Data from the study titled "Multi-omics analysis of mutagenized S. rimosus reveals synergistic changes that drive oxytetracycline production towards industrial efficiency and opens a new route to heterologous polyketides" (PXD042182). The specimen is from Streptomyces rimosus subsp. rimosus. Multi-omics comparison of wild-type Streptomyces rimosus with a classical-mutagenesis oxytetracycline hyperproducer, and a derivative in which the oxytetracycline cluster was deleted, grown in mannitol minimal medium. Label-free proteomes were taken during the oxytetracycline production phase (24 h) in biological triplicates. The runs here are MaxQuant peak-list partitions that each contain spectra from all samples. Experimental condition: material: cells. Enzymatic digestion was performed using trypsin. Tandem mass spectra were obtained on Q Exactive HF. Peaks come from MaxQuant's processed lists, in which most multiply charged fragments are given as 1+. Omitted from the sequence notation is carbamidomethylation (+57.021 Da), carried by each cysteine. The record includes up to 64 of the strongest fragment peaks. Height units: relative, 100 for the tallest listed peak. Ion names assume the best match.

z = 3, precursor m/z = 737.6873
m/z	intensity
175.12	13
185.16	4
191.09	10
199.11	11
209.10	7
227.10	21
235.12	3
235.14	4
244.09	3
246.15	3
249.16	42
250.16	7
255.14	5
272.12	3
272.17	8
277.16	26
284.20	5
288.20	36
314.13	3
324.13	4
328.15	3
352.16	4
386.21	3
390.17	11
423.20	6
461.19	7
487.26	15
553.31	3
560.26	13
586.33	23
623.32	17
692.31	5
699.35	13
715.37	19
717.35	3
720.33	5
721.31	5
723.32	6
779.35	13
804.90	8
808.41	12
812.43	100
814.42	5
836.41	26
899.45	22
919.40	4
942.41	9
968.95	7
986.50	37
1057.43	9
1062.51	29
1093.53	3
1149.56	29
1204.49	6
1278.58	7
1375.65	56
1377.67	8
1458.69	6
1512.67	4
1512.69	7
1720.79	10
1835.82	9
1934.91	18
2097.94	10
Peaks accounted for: 175.12: y1 | 199.11: internal PE-28 | 209.10: internal HA | 227.10: internal PE | 235.12: internal HP | 249.16: a2 | 255.14: y2-17 | 272.12: internal SSP | 272.17: y2 | 277.16: b2 | 314.13: internal SPE | 324.13: internal DHA | 352.16: internal VDH | 386.21: y3 | 390.17: internal PEY | 423.20: internal VDHA | 461.19: internal DHAH | 487.26: y4 | 586.33: y5 | 699.35: b6 | 715.37: y6 | 808.41: a7 | 812.43: y7 | 836.41: b7 | 899.45: y8 | 986.50: y9 | 1062.51: b9 | 1149.56: y10 | 1278.58: y11 | 1375.65: y12 | 1512.69: y13 | 1720.79: y15 | 1835.82: y16 | 1934.91: y17 | 2097.94: y18
Peptide: LYVDHAHPEYSSPEVTNPR, 99%
Modified residues: none; Formula: C98H143N27O32; Matched intensity: 74%; Cleavages seen: 17 of 18; Protein's organism: Streptomyces rimosus; Observed mass: 2210.040 Da